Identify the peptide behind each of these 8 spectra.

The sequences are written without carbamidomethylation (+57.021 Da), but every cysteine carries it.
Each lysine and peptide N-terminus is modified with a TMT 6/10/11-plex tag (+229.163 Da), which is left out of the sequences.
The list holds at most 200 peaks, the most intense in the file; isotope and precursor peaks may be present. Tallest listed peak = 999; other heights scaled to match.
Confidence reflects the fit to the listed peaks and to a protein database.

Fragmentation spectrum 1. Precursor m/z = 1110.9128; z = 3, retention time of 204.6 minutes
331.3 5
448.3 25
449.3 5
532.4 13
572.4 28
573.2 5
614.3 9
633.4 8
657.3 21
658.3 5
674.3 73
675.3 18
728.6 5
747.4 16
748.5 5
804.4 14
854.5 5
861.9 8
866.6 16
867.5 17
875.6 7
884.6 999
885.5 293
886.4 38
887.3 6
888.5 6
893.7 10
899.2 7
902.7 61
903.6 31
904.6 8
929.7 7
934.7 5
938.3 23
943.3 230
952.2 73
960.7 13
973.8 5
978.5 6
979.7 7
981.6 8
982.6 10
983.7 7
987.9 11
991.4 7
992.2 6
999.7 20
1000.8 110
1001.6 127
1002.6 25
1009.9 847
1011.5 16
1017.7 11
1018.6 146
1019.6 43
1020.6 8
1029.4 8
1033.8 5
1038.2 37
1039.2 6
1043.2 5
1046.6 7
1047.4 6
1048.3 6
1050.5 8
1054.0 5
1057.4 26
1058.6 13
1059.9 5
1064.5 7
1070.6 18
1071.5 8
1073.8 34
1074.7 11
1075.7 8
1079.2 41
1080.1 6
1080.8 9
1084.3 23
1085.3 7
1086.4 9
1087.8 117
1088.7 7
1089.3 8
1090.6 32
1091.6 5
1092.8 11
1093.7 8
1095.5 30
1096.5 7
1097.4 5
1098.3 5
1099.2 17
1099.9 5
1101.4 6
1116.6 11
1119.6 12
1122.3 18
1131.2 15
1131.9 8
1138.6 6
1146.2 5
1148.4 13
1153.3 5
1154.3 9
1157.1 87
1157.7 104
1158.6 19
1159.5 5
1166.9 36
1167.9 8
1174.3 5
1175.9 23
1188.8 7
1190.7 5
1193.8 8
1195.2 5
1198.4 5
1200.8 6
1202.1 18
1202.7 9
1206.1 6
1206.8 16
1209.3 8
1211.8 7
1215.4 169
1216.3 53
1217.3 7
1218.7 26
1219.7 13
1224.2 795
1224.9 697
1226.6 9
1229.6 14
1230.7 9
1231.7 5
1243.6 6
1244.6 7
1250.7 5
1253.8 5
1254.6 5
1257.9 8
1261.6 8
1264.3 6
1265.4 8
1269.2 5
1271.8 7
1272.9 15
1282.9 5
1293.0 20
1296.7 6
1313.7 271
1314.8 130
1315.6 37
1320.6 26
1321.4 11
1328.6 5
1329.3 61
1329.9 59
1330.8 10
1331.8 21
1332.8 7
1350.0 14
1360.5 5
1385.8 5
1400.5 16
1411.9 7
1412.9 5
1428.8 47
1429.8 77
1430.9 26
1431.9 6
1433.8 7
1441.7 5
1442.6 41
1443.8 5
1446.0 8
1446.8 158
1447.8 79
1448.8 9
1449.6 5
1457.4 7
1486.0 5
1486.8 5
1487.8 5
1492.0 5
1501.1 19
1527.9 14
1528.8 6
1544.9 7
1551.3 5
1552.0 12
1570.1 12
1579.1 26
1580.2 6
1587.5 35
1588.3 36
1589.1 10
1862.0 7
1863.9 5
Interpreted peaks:
448.3  y(3)
674.3  y(5)
884.6  y(7)
999.7  y(8)
1313.7  y(12)
1057.4  y(17)++
1157.1  y(19)++
903.6  b(7)
1018.6  b(8)
1218.7  b(10)
1331.8  b(11)
1446.8  b(12)
902.7  b(13)++
952.2  b(14)++
1009.9  b(15)++
1038.2  b(16)++
1087.8  b(17)++
1166.9  b(19)++
1224.2  b(20)++
1329.3  b(22)++
1442.6  b(24)++
1579.1  b(26)++
1001.6  b(8)-NH3
1429.8  b(12)-NH3
1215.4  b(20)-H2O++
943.3  y(15)++ or b(14)-H2O++
1000.8  y(16)++ or b(15)-H2O++
449.3  y(3) 13C
675.3  y(5) 13C
904.6  b(7) 13C
1002.6  b(8)-NH3 13C
1019.6  b(8) 13C
1219.7  b(10) 13C
1332.8  b(11) 13C
1430.9  b(12)-NH3 13C
1447.8  b(12) 13C
Match: TSNTNGVDTVLDKVDGVSADPIPESWR
Probability correct: 99%
Next best: none in contention
Bonds covered: 15 of 26
Organism: Rattus norvegicus

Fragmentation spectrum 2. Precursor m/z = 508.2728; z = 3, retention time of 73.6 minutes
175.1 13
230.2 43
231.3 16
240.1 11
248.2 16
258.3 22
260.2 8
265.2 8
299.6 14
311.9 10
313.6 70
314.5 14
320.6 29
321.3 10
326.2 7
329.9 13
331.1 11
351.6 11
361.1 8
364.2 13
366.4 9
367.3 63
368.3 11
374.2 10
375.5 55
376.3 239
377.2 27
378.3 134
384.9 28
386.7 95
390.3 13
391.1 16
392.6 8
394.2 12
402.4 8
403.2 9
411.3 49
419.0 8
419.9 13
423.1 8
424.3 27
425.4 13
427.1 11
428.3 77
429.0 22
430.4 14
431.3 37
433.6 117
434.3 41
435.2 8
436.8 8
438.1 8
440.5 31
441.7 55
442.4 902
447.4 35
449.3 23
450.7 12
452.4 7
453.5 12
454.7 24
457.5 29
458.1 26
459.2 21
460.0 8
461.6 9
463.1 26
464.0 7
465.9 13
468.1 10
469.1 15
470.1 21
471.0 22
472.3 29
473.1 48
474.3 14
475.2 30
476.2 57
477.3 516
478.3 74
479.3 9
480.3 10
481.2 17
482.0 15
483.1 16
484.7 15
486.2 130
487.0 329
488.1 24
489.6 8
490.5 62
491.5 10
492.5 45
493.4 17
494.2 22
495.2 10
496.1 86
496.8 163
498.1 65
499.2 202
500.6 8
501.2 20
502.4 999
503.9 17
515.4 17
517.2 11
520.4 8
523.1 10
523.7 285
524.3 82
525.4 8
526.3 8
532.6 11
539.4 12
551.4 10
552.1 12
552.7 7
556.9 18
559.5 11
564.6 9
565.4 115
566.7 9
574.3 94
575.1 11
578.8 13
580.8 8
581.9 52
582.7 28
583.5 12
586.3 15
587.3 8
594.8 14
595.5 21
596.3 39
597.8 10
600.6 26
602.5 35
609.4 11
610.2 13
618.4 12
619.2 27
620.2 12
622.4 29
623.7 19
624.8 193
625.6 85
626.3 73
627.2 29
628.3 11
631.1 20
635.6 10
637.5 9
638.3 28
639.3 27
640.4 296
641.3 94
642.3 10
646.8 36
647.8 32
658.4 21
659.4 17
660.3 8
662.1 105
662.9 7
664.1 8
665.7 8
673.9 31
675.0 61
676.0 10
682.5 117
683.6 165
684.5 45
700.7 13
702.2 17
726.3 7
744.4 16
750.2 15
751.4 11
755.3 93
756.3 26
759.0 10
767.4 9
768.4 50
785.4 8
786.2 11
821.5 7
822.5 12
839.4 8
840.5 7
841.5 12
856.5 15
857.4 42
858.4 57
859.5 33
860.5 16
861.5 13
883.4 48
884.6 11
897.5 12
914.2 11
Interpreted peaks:
376.3  y(1)
477.3  y(2)
640.4  y(3)
768.4  y(4)
367.3  b(1)
626.3  b(3)
755.3  b(4)
378.3  b(4)++
883.4  b(5)
442.4  b(5)++
523.7  b(6)++
574.3  b(7)++
565.4  b(7)-H2O++
502.4  p-H2O+++
368.3  b(1) 13C
377.2  y(1) 13C
478.3  y(2) 13C
627.2  b(3) 13C
641.3  y(3) 13C
756.3  b(4) 13C
884.6  b(5) 13C
Match: HMQEQYTK
Probability correct: 99%
Next best: none in contention
Bonds covered: 6 of 7

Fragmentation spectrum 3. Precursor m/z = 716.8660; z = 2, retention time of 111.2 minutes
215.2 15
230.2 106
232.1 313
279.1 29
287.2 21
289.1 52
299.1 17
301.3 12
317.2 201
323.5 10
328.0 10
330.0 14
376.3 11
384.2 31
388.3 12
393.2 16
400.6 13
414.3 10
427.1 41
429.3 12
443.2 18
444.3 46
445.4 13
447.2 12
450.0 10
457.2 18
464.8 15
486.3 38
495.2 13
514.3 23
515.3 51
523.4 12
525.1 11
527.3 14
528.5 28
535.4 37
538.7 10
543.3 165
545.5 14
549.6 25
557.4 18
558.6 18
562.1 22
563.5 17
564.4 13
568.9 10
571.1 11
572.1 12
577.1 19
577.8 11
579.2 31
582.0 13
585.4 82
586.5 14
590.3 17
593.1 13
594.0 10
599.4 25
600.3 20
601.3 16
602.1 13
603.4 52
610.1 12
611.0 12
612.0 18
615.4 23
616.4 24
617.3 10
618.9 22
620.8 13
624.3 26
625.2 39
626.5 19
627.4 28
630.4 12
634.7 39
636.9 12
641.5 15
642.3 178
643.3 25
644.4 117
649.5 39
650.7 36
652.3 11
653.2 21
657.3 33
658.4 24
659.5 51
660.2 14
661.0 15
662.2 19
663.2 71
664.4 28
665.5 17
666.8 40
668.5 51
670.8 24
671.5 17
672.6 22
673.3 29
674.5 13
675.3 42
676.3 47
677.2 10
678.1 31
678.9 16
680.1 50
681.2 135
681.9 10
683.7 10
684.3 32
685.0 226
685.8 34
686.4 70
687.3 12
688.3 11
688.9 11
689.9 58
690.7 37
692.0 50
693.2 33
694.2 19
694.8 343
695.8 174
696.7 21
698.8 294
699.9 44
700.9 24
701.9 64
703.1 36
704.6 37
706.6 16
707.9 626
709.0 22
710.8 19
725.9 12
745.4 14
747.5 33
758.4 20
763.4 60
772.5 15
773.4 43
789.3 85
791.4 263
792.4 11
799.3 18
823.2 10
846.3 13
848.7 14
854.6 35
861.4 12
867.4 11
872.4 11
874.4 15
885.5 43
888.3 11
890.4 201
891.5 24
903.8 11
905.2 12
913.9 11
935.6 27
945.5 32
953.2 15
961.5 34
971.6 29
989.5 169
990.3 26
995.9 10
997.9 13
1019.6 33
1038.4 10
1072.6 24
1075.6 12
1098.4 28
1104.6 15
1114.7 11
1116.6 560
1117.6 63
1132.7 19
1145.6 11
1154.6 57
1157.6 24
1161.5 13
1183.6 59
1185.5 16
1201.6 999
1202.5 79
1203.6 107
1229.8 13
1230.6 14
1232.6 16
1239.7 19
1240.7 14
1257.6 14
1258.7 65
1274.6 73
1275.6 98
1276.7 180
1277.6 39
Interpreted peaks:
232.1  y(2)
444.3  y(4)
642.3  y(6)
789.3  y(7)
890.4  y(8)
1019.6  y(9)
1116.6  y(10)
317.2  b(1)
543.3  b(3)
644.4  b(4)
791.4  b(5)
989.5  b(7)
1201.6  b(9)
1258.7  b(10)
624.3  y(6)-H2O
773.4  b(5)-H2O
971.6  b(7)-H2O
1183.6  b(9)-H2O
289.1  a(1)
515.3  a(3)
616.4  a(4)
763.4  a(5)
961.5  a(7)
707.9  p-H2O++
445.4  y(4) 13C
643.3  y(6) 13C
792.4  b(5) 13C
891.5  y(8) 13C
990.3  b(7) 13C
1117.6  y(10) 13C
1202.5  b(9) 13C
Match: SPETFPTPDGR
Probability correct: 99%
Next best: none in contention
Bonds covered: 8 of 10
Organism: Rattus norvegicus

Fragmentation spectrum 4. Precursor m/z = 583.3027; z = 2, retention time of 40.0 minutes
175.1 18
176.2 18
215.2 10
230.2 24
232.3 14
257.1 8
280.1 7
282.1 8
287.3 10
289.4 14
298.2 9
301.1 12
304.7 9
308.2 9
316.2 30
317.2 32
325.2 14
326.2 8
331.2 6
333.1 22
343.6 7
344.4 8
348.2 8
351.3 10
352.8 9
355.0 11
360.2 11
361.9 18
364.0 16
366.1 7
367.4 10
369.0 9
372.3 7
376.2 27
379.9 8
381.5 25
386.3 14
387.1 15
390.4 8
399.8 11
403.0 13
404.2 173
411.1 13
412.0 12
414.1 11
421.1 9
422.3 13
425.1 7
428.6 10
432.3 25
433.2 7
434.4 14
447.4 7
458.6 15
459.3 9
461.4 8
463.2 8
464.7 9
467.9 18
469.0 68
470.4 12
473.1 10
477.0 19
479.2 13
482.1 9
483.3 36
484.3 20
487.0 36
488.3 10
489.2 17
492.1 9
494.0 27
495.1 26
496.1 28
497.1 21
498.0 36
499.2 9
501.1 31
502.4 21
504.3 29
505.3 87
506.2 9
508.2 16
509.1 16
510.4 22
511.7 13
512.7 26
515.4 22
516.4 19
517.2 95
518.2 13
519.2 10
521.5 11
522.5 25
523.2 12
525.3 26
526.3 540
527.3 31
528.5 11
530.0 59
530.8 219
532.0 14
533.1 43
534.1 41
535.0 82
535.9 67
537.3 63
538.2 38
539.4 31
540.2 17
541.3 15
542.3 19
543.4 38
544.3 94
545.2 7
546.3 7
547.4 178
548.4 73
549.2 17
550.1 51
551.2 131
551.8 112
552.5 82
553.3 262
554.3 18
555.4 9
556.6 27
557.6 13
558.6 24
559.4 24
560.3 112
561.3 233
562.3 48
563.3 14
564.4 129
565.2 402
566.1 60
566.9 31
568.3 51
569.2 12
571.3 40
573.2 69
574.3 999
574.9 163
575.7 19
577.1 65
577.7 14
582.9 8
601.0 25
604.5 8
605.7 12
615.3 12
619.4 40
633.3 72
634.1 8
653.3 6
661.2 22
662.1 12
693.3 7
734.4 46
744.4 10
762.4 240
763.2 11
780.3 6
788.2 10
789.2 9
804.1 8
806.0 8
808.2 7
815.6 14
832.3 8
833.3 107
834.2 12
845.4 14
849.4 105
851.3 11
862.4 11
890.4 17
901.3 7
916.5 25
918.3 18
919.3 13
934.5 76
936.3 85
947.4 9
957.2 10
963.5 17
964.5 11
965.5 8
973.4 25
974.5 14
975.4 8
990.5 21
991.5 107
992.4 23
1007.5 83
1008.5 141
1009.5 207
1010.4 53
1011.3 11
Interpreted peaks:
333.1  y(3)
661.2  y(6)
849.4  y(8)
317.2  b(1)
505.3  b(3)
633.3  b(4)
833.3  b(6)
934.5  b(7)
991.5  b(8)
316.2  y(3)-NH3
916.5  b(7)-H2O
973.4  b(8)-H2O
376.2  a(2)
734.4  a(5)
404.2  b(2) or y(4)
762.4  y(7) or b(5)
574.3  p-H2O++
506.2  b(3) 13C
634.1  b(4) 13C
662.1  y(6) 13C
834.2  b(6) 13C
974.5  b(8)-H2O 13C
992.4  b(8) 13C
Match: SSTQEATGR
Probability correct: 99%
Next best: none in contention
Bonds covered: 6 of 8
Organism: Rattus norvegicus

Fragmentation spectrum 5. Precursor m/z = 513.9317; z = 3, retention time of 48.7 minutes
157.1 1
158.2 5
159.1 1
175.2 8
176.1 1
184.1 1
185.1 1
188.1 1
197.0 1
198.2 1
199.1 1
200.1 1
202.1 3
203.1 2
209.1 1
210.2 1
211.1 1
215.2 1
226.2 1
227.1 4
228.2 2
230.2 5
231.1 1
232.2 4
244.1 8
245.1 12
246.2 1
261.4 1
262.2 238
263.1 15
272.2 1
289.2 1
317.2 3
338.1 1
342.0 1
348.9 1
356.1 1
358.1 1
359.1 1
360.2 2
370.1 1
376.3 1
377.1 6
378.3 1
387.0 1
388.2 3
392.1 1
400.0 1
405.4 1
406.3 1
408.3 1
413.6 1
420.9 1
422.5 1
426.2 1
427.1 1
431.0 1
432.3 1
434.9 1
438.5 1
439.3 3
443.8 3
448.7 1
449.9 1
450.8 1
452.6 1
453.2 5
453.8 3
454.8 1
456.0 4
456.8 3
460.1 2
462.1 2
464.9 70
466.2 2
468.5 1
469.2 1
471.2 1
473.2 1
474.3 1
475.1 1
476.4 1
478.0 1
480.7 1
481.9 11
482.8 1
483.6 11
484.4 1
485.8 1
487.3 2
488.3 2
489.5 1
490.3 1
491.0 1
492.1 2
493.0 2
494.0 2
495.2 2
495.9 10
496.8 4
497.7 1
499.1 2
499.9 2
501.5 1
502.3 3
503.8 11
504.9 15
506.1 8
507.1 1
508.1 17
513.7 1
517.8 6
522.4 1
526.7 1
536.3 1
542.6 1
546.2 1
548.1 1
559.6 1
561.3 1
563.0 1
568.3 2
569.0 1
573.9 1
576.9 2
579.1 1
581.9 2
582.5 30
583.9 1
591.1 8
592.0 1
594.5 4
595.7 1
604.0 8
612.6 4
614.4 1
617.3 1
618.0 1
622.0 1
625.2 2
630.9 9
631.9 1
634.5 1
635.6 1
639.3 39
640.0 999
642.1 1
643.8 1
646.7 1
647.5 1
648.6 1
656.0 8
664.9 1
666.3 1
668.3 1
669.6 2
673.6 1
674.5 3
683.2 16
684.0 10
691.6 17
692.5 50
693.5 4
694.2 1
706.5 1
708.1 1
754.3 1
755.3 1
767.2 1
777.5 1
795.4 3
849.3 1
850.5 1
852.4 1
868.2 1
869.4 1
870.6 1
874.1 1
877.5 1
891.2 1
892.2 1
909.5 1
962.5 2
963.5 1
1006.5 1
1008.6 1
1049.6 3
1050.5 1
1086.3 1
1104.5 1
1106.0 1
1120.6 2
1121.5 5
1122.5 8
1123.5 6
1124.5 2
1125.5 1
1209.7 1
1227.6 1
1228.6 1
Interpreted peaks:
262.2  y(2)
582.5  b(6)++
640.0  b(7)++
Match: SACKEEDSR
Probability correct: 90%
Next best: none in contention
Bonds covered: 2 of 8
Organism: Rattus norvegicus

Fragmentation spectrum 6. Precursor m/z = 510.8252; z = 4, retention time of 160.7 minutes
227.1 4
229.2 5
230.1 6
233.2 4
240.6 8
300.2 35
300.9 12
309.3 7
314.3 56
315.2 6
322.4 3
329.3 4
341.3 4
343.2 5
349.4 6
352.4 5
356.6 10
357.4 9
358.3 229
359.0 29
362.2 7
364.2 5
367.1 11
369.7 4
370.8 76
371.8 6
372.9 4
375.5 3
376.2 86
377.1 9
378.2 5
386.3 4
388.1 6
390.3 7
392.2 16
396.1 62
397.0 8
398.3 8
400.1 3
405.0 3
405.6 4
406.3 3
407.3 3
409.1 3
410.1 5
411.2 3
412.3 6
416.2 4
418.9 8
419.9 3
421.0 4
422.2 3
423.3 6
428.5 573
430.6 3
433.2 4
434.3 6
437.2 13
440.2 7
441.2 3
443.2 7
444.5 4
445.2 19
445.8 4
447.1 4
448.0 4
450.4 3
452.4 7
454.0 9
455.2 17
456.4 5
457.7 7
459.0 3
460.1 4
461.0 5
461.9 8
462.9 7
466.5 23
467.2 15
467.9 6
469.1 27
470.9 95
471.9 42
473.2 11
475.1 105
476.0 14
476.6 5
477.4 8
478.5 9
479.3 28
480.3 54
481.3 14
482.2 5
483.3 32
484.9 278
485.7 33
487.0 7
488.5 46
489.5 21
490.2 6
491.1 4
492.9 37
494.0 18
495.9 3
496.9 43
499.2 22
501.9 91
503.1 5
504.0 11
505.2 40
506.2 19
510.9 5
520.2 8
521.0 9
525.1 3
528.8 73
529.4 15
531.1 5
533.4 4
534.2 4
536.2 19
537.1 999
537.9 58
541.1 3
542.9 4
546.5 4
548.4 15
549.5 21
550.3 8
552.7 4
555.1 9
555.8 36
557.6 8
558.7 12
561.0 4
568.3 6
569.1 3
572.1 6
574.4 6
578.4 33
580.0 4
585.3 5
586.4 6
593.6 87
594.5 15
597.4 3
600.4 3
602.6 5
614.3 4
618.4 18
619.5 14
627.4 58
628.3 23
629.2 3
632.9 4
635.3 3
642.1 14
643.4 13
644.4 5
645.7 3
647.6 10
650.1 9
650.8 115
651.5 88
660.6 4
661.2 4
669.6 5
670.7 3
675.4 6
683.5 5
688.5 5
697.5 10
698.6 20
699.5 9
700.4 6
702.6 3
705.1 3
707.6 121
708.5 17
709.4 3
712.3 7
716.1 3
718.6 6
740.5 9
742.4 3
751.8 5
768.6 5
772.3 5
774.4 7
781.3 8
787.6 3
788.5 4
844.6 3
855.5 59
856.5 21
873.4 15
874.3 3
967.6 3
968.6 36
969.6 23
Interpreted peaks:
376.2  y(1)
505.2  y(2)
537.1  y(5)++
593.6  y(6)++
650.8  y(7)++
707.6  y(8)++
480.3  b(2)
627.4  b(3)
314.3  b(3)++
370.8  b(4)++
855.5  b(5)
428.5  b(5)++
968.6  b(6)
484.9  b(6)++
475.1  b(8)+++
358.3  y(1)-H2O or y(5)+++
377.1  y(1) 13C
481.3  b(2) 13C
628.3  b(3) 13C
856.5  b(5) 13C
969.6  b(6) 13C
Match: HLFLDLPKLEK
Probability correct: 99%
Next best: none in contention
Bonds covered: 8 of 10
Organism: Rattus norvegicus

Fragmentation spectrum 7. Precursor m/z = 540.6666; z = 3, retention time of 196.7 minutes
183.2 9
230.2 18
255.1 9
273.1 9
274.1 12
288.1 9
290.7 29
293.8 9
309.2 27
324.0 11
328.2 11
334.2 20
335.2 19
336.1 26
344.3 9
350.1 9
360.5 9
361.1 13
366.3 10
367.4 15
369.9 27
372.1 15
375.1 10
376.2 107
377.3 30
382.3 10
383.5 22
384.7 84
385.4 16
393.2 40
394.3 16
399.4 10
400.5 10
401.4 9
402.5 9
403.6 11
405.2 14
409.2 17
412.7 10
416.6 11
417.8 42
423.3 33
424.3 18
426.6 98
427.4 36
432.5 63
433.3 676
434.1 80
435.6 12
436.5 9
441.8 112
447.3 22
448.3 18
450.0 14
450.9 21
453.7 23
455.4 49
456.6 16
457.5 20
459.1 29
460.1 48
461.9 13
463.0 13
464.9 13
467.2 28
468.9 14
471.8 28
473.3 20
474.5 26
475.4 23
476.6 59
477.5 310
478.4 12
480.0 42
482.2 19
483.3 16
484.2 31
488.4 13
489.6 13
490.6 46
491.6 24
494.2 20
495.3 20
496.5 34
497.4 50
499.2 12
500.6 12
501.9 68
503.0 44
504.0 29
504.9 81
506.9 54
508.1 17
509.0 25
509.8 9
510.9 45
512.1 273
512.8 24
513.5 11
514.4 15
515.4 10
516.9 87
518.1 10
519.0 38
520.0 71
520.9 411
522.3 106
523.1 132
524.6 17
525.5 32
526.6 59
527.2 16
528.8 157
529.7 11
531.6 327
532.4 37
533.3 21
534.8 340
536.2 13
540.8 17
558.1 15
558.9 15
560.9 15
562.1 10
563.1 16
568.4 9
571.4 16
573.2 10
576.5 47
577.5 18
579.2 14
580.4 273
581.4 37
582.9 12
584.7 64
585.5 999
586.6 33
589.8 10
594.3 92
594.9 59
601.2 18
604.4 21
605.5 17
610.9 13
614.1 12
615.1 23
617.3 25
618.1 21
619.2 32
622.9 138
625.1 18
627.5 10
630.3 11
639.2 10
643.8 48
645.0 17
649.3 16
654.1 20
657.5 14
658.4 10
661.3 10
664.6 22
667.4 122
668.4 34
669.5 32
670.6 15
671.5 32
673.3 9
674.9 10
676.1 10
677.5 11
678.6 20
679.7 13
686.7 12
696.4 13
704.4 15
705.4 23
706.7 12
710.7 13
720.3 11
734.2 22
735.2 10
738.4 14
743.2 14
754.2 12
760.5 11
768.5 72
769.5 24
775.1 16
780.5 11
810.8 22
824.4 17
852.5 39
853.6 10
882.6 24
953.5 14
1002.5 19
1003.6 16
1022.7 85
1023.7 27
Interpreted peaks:
376.2  y(1)
433.3  y(2)
580.4  y(3)
667.4  y(4)
852.5  y(6)
426.6  y(6)++
768.5  b(5)
384.7  b(5)++
882.6  b(6)
441.8  b(6)++
477.5  b(7)++
520.9  b(8)++
594.3  b(9)++
622.9  b(10)++
1022.7  b(8)-H2O
512.1  b(8)-H2O++
585.5  b(9)-H2O++
534.8  p-H2O+++
377.3  y(1) 13C
434.1  y(2) 13C
581.4  y(3) 13C
668.4  y(4) 13C
769.5  b(5) 13C
853.6  y(6) 13C
1023.7  b(8)-H2O 13C
Match: LVNLVNASFGK
Probability correct: 99%
Next best: none in contention
Bonds covered: 6 of 10

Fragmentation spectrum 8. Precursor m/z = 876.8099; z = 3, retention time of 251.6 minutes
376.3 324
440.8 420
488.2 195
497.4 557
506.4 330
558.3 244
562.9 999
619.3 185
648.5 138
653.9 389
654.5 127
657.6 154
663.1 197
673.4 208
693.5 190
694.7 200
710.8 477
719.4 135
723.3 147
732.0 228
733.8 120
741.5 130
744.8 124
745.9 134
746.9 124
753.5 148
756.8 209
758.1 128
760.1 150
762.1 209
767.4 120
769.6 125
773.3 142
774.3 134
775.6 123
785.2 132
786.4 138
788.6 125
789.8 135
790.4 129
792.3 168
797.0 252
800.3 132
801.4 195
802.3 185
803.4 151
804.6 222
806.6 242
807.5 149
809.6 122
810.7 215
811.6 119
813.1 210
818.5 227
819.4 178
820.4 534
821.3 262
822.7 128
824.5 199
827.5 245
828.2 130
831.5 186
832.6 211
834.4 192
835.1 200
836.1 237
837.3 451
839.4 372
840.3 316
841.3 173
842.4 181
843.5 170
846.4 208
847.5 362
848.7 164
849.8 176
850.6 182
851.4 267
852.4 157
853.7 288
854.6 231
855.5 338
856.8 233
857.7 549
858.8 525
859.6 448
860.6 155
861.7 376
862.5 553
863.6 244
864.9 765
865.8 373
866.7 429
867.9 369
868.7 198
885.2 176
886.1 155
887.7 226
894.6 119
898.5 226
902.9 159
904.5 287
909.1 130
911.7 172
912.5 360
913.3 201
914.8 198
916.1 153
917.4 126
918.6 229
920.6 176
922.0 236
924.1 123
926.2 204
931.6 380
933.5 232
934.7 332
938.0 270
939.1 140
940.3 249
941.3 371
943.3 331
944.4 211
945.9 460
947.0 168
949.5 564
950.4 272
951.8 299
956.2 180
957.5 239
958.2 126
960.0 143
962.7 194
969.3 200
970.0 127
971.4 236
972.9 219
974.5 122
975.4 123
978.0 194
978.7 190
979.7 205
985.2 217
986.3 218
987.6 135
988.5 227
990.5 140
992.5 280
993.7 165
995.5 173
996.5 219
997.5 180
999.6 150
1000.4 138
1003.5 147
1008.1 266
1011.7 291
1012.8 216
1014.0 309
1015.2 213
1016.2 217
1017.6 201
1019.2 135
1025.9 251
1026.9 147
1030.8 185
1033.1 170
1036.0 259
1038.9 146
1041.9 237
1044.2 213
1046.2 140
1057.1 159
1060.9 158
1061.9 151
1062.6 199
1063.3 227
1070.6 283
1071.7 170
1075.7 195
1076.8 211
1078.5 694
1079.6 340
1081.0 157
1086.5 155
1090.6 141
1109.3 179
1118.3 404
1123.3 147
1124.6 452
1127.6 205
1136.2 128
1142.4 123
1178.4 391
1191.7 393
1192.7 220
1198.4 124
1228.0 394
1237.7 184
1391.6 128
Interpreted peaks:
558.3  y(4)
673.4  y(5)
820.4  y(6)
949.5  y(7)
1078.5  y(8)
1191.7  y(9)
809.6  y(13)++
1136.2  y(19)++
898.5  b(6)
1011.7  b(7)
1124.6  b(8)
1237.7  b(9)
663.1  b(10)++
978.7  b(15)++
1178.4  b(18)++
1228.0  b(19)++
821.3  y(6) 13C
950.4  y(7) 13C
1012.8  b(7) 13C
1079.6  y(8) 13C
1192.7  y(9) 13C
Match: QPENVTLLLSLLEEFDFHVR
Probability correct: 98%
Next best: none in contention
Bonds covered: 14 of 19
Organism: Rattus norvegicus

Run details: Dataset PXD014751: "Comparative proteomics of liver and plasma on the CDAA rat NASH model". This one is from Rattus norvegicus. Conditions of this sample: strain: Han Wistar (RjHan:WI); time: 12 weeks on diet; diet: CDAA and CSAA animals mixed in one TMT plex. Proteolysis: trypsin. The spectra come from Orbitrap Fusion Lumos, and fragmentation was by CID. Expect fragment mass errors of up to 0.5 m/z.